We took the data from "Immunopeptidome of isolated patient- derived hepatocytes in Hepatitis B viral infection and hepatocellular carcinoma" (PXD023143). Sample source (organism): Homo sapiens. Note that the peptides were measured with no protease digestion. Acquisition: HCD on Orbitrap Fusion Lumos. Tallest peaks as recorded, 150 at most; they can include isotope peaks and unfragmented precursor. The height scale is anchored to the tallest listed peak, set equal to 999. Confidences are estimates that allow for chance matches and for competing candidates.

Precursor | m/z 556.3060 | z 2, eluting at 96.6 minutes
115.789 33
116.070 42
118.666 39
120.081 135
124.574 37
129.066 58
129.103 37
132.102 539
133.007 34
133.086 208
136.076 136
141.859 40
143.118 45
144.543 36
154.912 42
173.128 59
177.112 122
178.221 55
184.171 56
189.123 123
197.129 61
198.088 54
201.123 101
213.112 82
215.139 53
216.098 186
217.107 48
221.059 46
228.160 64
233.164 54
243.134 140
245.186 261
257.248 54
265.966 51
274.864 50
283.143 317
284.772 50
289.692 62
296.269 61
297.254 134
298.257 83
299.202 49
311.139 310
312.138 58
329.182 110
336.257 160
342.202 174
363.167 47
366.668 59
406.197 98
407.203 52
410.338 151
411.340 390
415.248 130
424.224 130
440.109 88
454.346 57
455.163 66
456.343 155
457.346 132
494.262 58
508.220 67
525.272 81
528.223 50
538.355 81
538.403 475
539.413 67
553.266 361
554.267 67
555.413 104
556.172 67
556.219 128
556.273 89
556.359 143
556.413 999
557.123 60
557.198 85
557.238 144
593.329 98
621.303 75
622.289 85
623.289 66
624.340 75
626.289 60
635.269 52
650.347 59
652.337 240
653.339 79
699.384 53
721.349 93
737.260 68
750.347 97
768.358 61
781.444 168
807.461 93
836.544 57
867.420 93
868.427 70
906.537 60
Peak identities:
132.102 y1
245.186 y2
311.139 b2
424.224 b3
553.266 b4
652.337 b5
867.420 b7
721.349 b6-H2O
283.143 a2
525.272 a4
624.340 a5
329.182 int SQI
342.202 int LEV
406.197 int YLE
120.081 F immonium
136.076 Y immonium
407.203 int YLE+i
554.267 b4+i
653.339 b5+i
868.427 b7+i
Putative peptide: FYLEVSQIL
Assignment confidence: 99%
PTMs: none; Molecular formula: C54H82N10O15; Calculated monoisotopic mass: 1110.5961 Da; Protein's organism: Homo sapiens